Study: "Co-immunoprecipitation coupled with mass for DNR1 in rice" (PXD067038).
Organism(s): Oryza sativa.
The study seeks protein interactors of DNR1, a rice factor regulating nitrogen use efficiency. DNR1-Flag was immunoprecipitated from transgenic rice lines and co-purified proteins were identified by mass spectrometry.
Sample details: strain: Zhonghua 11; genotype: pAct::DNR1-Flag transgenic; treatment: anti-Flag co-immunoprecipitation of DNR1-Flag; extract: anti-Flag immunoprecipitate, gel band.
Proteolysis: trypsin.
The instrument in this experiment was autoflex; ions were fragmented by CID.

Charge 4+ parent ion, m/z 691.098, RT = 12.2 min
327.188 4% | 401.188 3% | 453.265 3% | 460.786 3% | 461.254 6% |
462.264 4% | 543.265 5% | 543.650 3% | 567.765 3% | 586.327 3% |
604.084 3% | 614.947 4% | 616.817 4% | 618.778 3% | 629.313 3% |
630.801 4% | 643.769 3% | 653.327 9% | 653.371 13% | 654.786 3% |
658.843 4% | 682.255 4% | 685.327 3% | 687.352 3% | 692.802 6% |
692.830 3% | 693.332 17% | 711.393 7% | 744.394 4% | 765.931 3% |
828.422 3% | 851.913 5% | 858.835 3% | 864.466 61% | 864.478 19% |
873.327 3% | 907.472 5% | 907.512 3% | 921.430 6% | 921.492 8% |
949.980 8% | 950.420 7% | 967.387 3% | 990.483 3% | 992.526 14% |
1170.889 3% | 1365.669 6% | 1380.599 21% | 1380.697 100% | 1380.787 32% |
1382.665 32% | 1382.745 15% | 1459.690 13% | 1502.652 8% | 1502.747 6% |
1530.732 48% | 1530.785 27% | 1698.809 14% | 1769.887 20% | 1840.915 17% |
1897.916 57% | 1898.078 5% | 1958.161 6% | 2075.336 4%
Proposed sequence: EDRPTGPRPGGAGGPGAPAAAGPGGPPNVAR
Certainty: 90%
Molecular formula: C116H185N41O38
Matched intensity: 44%
Measured neutral mass: 2760.363 Da
Peak annotations:
ion	m/z
y_6	653.371
y_6(2+)	327.188
y_9	864.466
y_10	921.492
y_10(2+)	461.254
y_11	992.526
y_30(4+)	658.843
b_14(2+)	653.327
b_16	1459.690
b_17	1530.732
b_18(3+)	543.265
b_19	1698.809
b_20	1769.887
b_21	1840.915
b_22	1897.916
b_15-H2O(2+)	692.830
b_15-NH3(2+)	693.332
a_17	1502.747